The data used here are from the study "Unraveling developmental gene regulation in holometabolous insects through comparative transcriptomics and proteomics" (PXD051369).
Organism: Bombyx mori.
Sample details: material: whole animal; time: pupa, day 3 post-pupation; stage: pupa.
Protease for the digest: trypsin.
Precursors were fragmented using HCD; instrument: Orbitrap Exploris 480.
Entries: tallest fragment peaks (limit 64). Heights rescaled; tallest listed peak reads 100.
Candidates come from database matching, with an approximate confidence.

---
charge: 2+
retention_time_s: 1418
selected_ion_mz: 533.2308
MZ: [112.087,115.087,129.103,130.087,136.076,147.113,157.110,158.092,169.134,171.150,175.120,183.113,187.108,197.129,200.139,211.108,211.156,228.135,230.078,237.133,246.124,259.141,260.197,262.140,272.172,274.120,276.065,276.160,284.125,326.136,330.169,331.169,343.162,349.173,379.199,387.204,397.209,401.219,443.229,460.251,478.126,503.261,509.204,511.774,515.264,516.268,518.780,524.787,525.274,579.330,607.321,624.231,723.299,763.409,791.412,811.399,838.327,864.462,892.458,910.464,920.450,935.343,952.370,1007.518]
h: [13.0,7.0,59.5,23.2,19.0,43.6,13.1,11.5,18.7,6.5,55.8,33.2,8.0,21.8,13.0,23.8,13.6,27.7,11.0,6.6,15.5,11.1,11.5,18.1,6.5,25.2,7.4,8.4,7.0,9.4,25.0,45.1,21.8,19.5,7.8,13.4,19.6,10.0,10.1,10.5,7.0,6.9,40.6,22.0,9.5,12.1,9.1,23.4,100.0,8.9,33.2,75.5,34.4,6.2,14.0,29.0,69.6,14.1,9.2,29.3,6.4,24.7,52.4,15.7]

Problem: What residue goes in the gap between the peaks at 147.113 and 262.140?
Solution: The gap comes to 115.027. The residue that fits is aspartate (D), residue mass 115.027.

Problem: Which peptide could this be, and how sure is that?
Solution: LNDVDC(+57.02)SDK
Est. probability: 0.99

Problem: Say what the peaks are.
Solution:
y1-H2O	129.103
y1-NH3	130.087
y1	147.113
a2	200.139
b2-NH3	211.108
b2	228.135
y2	262.140
b3-NH3	326.136
b3	343.162
y3	349.173
int(DC(+57.02)SD)	478.126
y4	509.204
y5	624.231
y6	723.299
y7	838.327
y8-NH3	935.343
y8	952.370

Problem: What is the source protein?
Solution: Immulectin (692630, Q7Z1E5), residues 288 to 296.

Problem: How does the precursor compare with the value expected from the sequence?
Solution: The m/z should be 533.2295 in theory, so the error is +2.4 ppm.

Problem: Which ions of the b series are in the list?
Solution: b2 and b3.